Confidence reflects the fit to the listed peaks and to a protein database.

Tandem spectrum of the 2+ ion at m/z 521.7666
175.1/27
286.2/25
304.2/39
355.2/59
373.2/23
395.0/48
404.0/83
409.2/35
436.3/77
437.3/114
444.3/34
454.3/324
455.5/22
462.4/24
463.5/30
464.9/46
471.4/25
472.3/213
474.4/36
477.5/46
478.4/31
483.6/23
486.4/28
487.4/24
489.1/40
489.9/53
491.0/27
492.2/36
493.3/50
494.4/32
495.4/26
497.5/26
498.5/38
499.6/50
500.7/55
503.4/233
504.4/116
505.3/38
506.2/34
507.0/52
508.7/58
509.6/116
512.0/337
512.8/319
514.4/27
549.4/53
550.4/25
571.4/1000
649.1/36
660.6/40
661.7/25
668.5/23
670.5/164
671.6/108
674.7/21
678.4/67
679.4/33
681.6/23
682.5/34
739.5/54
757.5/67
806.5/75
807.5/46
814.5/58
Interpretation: GGGGGSVPGIER - very high
PTMs: none | Elemental formula: C42H71N15O16 | Calculated mass: 1041.5203 Da | Bond coverage: 7 of 11 | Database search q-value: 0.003 | Protein's organism: Homo sapiens | Precursor neutral mass: 1041.519 Da | Residues the ladder does not order: G9-I10
Fragment annotation:
- y(5), 571.4
- b(7)-H2O, 454.3
- b(7), 472.3
- y(6), 670.5
- y(7), 757.5
- b(6)-H2O, 355.2
- y(8), 814.5
- y(2), 304.2
- y(4), 474.4
- a(7), 444.3
- y(1), 175.1
- b(6), 373.2

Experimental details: The sample material stems from Homo sapiens. Sample conditions: strain: HEK293T; material: cells; treatment: bait: MALAT1-targeting guide RNA; method: CARPID proximity labelling, LC-MS/MS. Proteolysis was carried out with trypsin. MS2 resolution: low (0.5 m/z tolerance).